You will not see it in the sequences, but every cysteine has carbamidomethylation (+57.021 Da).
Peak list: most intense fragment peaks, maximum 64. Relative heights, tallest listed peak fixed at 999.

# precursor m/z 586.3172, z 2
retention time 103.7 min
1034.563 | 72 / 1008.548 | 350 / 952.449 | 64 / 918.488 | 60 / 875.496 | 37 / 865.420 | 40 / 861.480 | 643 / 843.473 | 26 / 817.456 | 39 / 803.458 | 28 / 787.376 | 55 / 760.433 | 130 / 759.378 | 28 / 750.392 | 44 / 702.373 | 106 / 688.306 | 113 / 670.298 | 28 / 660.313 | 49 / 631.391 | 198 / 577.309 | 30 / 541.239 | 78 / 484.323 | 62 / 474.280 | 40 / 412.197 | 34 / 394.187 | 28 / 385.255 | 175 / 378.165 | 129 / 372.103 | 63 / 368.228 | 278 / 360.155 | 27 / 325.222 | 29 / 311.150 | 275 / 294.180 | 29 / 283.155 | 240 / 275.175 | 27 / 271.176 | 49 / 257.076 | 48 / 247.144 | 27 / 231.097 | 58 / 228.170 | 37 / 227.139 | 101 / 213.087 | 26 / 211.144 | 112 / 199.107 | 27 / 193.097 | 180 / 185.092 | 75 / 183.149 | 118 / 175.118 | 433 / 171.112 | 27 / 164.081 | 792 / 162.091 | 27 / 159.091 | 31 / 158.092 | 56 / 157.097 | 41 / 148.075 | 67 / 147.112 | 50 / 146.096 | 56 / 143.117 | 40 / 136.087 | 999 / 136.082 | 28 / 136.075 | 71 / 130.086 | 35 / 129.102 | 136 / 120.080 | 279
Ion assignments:
| m/z | ion |
|---|---|
| 175.118 | y1 |
| 385.255 | y3 |
| 484.323 | y4 |
| 631.391 | y5 |
| 760.433 | y6 |
| 861.480 | y7 |
| 1008.548 | y8 |
| 164.081 | b1 |
| 311.150 | b2 |
| 412.197 | b3 |
| 541.239 | b4 |
| 688.306 | b5 |
| 787.376 | b6 |
| 394.187 | b6²⁺ |
| 158.092 | y1-NH3 |
| 271.176 | y2-NH3 |
| 368.228 | y3-NH3 |
| 843.473 | y7-H2O |
| 670.298 | b5-H2O |
| 136.087 | a1 |
| 283.155 | a2 |
| 660.313 | a5 |
| 759.378 | a6 |
| 577.309 | parent-H2O²⁺ |
| 183.149 | int PL-CO |
| 211.144 | int PL |
| 213.087 | int TE-H2O |
| 231.097 | int TE |
| 247.144 | int FV |
| 360.155 | int FTE-H2O |
| 378.165 | int FTE |
| 120.080 | imm. F |
Best hit: [Delta:H(2)C(2)]-HFTEFVPLR 85%
Precursor mass error: +1.1 ppm
Share of listed intensity explained: 77%
Bond coverage: 7 of 8

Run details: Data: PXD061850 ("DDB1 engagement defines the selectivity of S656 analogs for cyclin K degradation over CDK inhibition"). Sample from Homo sapiens. Conditions of this sample: strain: OCI-AML5; material: cells. Proteins were digested with trypsin. The fragmentation method was HCD, and the measurements were made on Q Exactive HF.